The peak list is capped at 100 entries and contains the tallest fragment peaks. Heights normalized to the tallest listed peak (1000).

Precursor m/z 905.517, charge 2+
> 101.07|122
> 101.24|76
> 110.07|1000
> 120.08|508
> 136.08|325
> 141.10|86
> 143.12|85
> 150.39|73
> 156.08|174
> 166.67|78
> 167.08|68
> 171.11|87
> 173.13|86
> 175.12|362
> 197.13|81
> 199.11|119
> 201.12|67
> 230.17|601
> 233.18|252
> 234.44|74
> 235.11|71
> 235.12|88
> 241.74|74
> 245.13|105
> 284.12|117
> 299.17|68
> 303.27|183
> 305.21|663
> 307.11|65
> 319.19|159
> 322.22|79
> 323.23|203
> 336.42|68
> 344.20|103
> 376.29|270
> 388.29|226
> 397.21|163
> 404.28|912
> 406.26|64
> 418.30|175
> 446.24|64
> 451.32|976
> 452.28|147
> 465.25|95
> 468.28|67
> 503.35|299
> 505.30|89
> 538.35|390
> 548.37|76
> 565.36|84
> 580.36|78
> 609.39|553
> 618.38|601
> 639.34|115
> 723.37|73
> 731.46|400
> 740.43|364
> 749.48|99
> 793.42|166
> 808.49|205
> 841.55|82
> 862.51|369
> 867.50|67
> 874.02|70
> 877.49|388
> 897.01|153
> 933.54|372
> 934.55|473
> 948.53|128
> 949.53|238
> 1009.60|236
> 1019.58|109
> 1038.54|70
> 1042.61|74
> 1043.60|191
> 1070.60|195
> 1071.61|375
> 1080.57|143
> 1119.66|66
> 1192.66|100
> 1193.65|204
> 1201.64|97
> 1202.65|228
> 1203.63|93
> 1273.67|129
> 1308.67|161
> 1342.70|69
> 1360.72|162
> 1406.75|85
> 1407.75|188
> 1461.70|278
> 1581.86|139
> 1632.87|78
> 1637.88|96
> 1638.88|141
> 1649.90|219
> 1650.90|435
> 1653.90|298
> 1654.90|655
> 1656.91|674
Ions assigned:
y1 451.32
y2 538.35
y3 609.39
y4 740.43
y5 877.49
y6 948.53
y8 1192.66
y10 1406.75
b1 404.28
b2 503.35
b3 618.38
b4 731.46
b5 862.51
b6 933.54
b7 1070.60
b8 1201.64
a1 376.29
a7 1042.61
parent-NH3++ 897.01
H immonium 110.07
whole tag 305.21
What it could be:
  [+304.2071]-VVDLMAHMASK[+304.2071] - 0.99
Elemental formula: C67[13C]14H138N16[15N]4O21S2 | Calculated monoisotopic mass: 1809.0138 Da | Bonds covered: 10 of 10 | Observed mass: 1809.019 Da | Residues whose order the peaks leave open: none

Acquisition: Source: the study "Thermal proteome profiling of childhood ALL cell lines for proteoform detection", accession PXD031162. Source organism: Homo sapiens. Recorded for this sample: material: cells; health: childhood B cell precursor acute lymphoblastic leukemia; extract: soluble protein after heat treatment; fraction: 55. The proteins were cleaved with trypsin. Instrument: Q Exactive HF, HCD.